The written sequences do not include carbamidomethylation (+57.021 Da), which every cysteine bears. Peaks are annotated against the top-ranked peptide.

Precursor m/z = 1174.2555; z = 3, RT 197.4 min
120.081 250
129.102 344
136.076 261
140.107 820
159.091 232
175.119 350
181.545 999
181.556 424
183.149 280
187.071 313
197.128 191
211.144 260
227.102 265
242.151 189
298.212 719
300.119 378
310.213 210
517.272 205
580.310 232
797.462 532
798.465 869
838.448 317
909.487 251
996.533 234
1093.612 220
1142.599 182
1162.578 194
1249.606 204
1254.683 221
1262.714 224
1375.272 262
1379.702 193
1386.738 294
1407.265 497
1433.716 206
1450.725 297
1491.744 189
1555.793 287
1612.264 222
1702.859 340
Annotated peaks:
120.081	immonium F
129.102	y1-18
136.076	immonium Y
159.091	immonium W
298.212	b2
838.448	y9
909.487	y10
1093.612	y11
1555.793	y15
1612.264	y31(2+)
1702.859	y16
Best match: IK(+56.03)WGDAGAEYVVESTGVFTTMEK(+56.03)AGAHLQGGAK
Chance of being right: 40%
Observed mass: 3519.745 Da

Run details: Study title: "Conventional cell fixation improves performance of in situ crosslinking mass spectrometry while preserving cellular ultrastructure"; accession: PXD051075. Organisms in this study: Escherichia coli and Homo sapiens. Conditions of this sample: strain: A549; material: cells; treatment: no fixation; dose: 1 mM labeling reagent; time: 30 min labeling; medium: Ham's F-12K with 10% FBS. Proteolysis was carried out with trypsin. The measurements used Orbitrap Eclipse as the mass spectrometer and HCD for fragmentation.